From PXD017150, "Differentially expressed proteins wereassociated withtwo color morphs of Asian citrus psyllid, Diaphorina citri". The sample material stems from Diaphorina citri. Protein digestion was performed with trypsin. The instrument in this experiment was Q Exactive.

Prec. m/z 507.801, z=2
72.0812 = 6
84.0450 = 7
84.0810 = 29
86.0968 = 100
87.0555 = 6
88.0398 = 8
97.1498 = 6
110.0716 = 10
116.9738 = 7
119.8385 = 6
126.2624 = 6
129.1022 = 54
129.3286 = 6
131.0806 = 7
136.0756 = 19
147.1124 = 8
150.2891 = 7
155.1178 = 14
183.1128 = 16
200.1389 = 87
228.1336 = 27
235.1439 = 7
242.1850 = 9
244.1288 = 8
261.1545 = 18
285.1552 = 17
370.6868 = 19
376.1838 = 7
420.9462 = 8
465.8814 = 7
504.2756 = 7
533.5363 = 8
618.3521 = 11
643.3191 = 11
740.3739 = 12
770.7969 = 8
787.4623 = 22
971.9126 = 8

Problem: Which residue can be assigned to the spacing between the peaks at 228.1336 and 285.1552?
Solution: For a gap of 57.0216, the match is glycine (G), with residue mass 57.0215.

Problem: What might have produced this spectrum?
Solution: NLGIIKDNK (99%)

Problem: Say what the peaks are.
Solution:
147.1124 → y(1) +K
261.1545 → y(2) +N
376.1838 → y(3) +D
504.2756 → y(4) +K
787.4623 → y(7) +GII
228.1336 → b(2) +NL
285.1552 → b(3) +G
129.1022 → y(1)-H2O
244.1288 → y(2)-NH3
87.0555 → a(1)
200.1389 → a(2)
242.1850 → int(IK)
84.0810 → imm. K-NH3
86.0968 → imm. L/I
88.0398 → imm. D

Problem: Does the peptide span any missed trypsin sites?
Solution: Count: 1. Location: after K6.

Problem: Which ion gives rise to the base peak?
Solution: The ion imm. L/I accounts for m/z 86.0968: the immonium ion of leucine or isoleucine.

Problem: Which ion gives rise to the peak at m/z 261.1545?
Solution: mz=261.1545; ion=y(2); description=the last 2 residues (NK), charge 1+